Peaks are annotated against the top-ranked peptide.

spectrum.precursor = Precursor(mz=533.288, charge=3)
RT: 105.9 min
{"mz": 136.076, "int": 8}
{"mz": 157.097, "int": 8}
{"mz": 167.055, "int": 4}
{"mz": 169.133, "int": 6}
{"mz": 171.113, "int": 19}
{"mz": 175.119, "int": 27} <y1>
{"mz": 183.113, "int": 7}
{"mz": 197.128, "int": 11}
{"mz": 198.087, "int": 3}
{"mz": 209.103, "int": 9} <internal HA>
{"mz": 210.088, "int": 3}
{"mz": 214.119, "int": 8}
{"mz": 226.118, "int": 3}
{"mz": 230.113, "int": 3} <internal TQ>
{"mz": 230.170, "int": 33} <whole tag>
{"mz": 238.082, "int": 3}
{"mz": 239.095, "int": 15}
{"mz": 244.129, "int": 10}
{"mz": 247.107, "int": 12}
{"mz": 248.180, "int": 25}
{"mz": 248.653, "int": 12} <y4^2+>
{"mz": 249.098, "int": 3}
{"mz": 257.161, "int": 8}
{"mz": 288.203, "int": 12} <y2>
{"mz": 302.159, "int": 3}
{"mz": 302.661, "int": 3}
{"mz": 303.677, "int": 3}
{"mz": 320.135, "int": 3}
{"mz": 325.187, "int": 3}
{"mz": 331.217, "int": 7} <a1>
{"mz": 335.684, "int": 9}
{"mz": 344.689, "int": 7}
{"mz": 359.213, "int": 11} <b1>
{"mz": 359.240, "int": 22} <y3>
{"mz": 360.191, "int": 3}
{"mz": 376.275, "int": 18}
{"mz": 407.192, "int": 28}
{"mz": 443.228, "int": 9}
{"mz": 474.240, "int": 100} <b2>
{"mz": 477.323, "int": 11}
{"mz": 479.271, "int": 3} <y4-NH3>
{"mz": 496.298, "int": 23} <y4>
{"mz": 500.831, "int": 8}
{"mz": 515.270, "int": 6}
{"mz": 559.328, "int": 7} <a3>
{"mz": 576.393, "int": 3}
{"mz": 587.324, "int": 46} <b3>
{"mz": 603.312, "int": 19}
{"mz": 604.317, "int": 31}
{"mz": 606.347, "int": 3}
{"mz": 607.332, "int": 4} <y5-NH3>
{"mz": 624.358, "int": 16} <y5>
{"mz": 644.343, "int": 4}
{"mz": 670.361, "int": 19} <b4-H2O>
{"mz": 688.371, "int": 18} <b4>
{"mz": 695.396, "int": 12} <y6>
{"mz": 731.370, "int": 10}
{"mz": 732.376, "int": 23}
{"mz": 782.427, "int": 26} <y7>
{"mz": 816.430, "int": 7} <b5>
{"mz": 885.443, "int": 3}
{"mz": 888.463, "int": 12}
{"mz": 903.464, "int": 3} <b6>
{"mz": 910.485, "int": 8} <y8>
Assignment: (tmt)-EDITQSAQHALR [0.99]
Modified residues: a TMT 6/10/11-plex tag on the N-terminus | Monoisotopic mass: 1596.8423 Da | Intensity explained: 53% | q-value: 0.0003 | Precursor neutral mass: 1596.842 Da

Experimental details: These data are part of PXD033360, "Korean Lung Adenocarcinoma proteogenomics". Taxon: Homo sapiens. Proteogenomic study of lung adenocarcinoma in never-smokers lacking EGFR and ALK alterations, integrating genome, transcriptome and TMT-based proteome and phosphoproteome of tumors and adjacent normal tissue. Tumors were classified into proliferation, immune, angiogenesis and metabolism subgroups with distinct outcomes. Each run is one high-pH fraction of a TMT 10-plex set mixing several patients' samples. Sample details: material: lung tissue; clinical group: never-smoker lung adenocarcinoma without EGFR or ALK alteration; extract: tryptic peptides, high-pH reversed-phase fraction, global proteome; fraction: 23. Peptides were generated by digestion with trypsin. Spectra from Q Exactive, fragmentation method HCD.